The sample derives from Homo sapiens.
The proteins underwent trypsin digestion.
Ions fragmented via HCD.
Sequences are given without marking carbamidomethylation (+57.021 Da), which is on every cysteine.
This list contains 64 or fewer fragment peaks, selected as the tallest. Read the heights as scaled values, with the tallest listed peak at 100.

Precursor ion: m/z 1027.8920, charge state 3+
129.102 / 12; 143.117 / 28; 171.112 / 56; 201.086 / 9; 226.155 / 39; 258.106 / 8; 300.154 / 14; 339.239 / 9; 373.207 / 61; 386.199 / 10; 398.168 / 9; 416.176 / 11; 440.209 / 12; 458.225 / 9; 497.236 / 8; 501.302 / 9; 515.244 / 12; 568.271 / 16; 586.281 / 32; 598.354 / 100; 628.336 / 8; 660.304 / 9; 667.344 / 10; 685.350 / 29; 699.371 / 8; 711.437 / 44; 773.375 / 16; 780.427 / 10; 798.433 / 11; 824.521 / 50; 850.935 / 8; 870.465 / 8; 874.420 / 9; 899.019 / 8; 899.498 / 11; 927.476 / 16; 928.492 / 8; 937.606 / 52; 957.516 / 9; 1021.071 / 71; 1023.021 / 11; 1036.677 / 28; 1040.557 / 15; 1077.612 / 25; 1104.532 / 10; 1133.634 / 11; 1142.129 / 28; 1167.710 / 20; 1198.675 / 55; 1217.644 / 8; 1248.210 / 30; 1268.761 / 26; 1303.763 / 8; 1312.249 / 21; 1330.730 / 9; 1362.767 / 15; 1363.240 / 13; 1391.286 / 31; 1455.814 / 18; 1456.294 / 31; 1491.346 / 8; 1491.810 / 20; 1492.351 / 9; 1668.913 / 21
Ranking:
  VAEGTQVLELPFKGDDITMVLILPKPEK at M+1 (good, 90%)
PTMs: none; Molecular formula: C141H234N32O42S; Source protein: Antithrombin-III (SERPINC1, P01008); Species: Homo sapiens
Fragment assignments:
373.207: y3 +PEK
501.302: y4 +K
598.354: y5 +P
711.437: y6 +L
824.521: y7 +I
937.606: y8 +L
1036.677: y9 +V
1167.710: y10 +M
1268.761: y11 +T
1668.913: y15
899.019: y16++ +K
1021.071: y18++ +PF
1077.612: y19++ +L
1142.129: y20++ +E
1198.675: y21++ +L
1248.210: y22++ +V
1312.249: y23++ +Q
1362.767: y24++ +T
1391.286: y25++ +G
171.112: b2 +VA
300.154: b3 +E
458.225: b5 +GT
586.281: b6 +Q
685.350: b7 +V
798.433: b8 +L
927.476: b9 +E
1040.557: b10 +L
1023.021: b19++
129.102: y1-H2O
440.209: b5-H2O
568.271: b6-H2O
667.344: b7-H2O
780.427: b8-H2O
143.117: a2
201.086: int AE
226.155: int PK
258.106: int AEG
339.239: int LPK
386.199: int GTQV
416.176: int EGTQ